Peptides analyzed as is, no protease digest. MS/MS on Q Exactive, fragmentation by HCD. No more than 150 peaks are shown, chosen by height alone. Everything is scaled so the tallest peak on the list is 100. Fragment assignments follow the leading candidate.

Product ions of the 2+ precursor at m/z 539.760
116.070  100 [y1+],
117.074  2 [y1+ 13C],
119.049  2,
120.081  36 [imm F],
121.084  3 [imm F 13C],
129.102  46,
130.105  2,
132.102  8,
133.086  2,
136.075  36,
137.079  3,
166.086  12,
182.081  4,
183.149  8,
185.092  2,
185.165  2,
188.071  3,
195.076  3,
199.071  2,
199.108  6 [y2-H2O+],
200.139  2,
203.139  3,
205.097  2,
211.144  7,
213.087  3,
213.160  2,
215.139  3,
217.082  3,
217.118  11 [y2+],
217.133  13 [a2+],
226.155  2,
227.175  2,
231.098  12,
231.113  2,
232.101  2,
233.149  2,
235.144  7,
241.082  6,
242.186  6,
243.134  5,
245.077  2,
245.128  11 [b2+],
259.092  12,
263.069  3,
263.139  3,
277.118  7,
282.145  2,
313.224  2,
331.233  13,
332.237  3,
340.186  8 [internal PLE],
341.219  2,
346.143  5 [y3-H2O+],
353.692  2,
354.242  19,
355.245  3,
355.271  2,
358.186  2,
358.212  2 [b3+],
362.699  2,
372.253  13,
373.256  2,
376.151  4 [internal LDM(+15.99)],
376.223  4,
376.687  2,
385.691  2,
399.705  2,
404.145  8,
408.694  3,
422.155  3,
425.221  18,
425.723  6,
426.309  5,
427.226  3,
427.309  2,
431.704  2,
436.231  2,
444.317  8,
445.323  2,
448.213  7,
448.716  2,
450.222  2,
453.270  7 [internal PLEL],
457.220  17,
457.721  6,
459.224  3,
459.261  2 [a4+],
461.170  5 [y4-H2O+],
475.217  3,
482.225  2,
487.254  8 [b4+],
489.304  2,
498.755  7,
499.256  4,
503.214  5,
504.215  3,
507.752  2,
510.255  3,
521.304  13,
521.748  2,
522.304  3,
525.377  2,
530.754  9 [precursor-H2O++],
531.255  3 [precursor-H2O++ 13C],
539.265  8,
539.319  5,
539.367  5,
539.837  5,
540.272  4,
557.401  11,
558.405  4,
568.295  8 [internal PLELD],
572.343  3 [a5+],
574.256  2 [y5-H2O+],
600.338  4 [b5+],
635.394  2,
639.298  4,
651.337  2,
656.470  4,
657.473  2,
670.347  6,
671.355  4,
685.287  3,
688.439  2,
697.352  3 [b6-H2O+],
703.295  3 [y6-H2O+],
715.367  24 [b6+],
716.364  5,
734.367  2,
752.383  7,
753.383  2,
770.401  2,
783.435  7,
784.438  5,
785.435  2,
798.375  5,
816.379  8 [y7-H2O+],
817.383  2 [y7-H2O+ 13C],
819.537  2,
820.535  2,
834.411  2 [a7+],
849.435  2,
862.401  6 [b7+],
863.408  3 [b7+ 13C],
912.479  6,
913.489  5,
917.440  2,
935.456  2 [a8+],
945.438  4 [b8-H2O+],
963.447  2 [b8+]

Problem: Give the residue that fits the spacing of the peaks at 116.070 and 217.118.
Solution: The observed gap, 101.048, agrees with the residue mass of threonine (T), 101.048.

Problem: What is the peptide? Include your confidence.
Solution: FPLELDM(+15.99)TP (very strong, 99%)
Probably co-isolated: EEYVLLKAL (2+), giving 132.102 y1+ | 203.139 y2+ | 259.092 b2+ | 331.233 y3+ | 422.155 b3+ | 444.317 y4+ | 557.401 y5+ | 656.470 y6+ | 819.537 y7+